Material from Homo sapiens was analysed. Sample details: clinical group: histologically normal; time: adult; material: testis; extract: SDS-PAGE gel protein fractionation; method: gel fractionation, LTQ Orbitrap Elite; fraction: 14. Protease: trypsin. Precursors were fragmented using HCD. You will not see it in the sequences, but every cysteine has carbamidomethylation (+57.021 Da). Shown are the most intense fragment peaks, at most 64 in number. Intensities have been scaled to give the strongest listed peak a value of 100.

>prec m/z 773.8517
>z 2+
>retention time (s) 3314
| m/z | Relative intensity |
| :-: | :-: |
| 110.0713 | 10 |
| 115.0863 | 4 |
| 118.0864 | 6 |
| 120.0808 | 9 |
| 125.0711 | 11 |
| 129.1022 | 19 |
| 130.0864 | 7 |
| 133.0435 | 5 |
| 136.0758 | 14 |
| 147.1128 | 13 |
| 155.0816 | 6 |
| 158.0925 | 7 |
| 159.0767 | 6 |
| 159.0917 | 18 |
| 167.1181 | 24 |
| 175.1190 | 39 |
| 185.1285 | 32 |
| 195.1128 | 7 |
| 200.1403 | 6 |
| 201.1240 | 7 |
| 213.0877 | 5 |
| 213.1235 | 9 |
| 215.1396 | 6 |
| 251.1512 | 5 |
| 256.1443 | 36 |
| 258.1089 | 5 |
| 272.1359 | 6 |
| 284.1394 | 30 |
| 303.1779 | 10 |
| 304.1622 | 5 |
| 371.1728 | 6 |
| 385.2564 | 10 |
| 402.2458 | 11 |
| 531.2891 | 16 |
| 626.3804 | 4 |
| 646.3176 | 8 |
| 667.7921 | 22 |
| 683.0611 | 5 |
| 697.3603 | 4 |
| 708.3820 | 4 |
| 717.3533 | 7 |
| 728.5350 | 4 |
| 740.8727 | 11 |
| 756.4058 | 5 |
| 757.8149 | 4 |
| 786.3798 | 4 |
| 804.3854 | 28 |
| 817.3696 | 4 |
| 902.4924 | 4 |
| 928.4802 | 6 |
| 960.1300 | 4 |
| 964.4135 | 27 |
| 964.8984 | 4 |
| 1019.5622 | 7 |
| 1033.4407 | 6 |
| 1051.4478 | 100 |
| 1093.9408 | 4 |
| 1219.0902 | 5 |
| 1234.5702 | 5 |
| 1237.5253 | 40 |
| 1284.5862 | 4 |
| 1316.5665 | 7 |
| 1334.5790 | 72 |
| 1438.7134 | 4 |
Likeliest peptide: [Acetyl]-GLPWSCSADEVQR, 99%
Mods: acetylation on the N-terminus | Molecular formula: C65H99N19O23S | Theoretical neutral mass: 1545.6882 Da | Mass error: +0.4 ppm | Backbone bonds with an ion: 11 of 12 | Organism: Homo sapiens
What each peak is:
mz,ion
133.0435,imm(C(cam))
158.0925,y1-NH3
159.0767,internal-SA
159.0917,imm(W)
175.1190,y1
185.1285,a2
195.1128,b2-H2O
213.1235,b2
256.1443,internal-PW-CO
284.1394,internal-PW
303.1779,y2
371.1728,internal-PWS
402.2458,y3
531.2891,y4
646.3176,y5
667.7921,y11^2
717.3533,y6
786.3798,y7-H2O
804.3854,y7
964.4135,y8
1033.4407,y9-H2O
1051.4478,y9
1237.5253,y10
1316.5665,y11-H2O
1334.5790,y11